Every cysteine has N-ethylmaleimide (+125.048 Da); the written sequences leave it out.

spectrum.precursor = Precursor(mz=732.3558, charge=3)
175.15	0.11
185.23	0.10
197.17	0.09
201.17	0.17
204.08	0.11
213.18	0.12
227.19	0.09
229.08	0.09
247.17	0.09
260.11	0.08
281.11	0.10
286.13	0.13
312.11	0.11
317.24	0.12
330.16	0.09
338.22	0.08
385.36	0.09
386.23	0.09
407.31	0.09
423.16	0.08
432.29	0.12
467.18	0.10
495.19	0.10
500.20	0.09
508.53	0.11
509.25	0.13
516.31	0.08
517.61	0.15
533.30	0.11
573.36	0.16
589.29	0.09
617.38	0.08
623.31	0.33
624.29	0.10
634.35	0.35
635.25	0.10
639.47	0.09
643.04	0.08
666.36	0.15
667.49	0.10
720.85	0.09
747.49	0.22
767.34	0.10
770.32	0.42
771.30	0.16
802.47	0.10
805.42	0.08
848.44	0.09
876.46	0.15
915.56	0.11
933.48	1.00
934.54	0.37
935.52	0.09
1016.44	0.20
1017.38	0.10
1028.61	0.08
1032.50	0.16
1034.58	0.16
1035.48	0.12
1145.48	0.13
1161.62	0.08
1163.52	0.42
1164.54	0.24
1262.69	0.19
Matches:
- [Acetyl]-HTDVQFYTEVGEITTDLGK | 40%
- anything else | 60%
Marked peaks:
204.08 y2 +GK
317.24 y3 +L
432.29 y4 +D
533.30 y5 +T
634.35 y6 +T
747.49 y7 +I
876.46 y8 +E
1032.50 y10 +VG
1161.62 y11 +E
281.11 b2 +[Acetyl]-HT
495.19 b4 +DV
623.31 b5 +Q
770.32 b6 +F
1034.58 b8 +YT
1163.52 b9 +E
516.31 y5-NH3
617.38 y6-NH3
1145.48 b9-H2O
933.48 y9 or b7
1262.69 y12 or b10
624.29 b5 M+1
635.25 y6 M+1
771.30 b6 M+1
1035.48 b8 M+1
1164.54 b9 M+1

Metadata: The study covers Homo sapiens and Mus musculus. The digesting enzyme was trypsin. Spectra from Orbitrap Fusion Lumos, fragmentation method HCD. Fragments were measured at unit resolution, so match them within 0.5 m/z.